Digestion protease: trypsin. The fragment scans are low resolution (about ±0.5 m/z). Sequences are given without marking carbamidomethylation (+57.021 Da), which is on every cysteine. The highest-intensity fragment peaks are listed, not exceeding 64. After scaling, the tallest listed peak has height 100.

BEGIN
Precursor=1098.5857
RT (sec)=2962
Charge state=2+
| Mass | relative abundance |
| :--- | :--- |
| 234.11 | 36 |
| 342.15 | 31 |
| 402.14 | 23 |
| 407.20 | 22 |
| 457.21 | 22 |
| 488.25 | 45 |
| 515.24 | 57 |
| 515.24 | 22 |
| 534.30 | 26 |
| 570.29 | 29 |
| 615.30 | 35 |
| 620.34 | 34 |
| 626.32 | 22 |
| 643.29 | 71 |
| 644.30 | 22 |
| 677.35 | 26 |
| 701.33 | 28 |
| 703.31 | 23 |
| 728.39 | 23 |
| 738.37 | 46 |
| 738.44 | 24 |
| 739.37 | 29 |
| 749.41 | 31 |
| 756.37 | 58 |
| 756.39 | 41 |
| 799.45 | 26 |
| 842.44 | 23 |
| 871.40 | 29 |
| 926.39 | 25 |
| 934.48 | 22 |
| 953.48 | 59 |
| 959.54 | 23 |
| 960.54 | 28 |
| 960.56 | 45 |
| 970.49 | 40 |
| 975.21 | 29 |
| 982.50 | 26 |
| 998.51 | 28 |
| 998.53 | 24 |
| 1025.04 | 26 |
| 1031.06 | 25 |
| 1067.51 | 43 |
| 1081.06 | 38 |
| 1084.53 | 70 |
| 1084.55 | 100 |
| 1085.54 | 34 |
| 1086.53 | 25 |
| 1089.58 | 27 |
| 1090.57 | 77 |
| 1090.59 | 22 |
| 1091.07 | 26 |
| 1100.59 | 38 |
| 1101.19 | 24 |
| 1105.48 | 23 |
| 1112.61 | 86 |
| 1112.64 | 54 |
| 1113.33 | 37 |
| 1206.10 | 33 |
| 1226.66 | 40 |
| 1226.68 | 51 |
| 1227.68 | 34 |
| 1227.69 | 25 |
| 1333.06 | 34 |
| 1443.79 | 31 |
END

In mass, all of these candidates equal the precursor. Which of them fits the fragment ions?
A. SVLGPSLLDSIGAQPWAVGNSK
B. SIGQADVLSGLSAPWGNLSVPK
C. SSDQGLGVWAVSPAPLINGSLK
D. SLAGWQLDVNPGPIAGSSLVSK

D, i.e. SLAGWQLDVNPGPIAGSSLVSK. Matched fragment ions of the b and y series: 2 for A, 4 for B, 1 for C and 13 for D.

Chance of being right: 99%
Assignments:
* 234.11 = y2
* 620.34 = y6
* 677.35 = y7
* 1112.61 = y12
* 1226.68 = y13
* 934.48 = y18^2+
* 515.24 = b5
* 643.29 = b6
* 756.37 = b7
* 871.40 = b8
* 970.49 = b9
* 1084.55 = b10
* 626.32 = b6-NH3
* 738.37 = b7-H2O
* 953.48 = b9-NH3
* 1067.51 = b10-NH3
* 615.30 = a6
* 728.39 = a7
* 998.51 = y11-NH3 or y20^2+
* 1089.58 = p-H2O^2+
* 1090.57 = p-NH3^2+
* 644.30 = b6 13C
* 1085.54 = b10 13C
* 1227.68 = y13 13C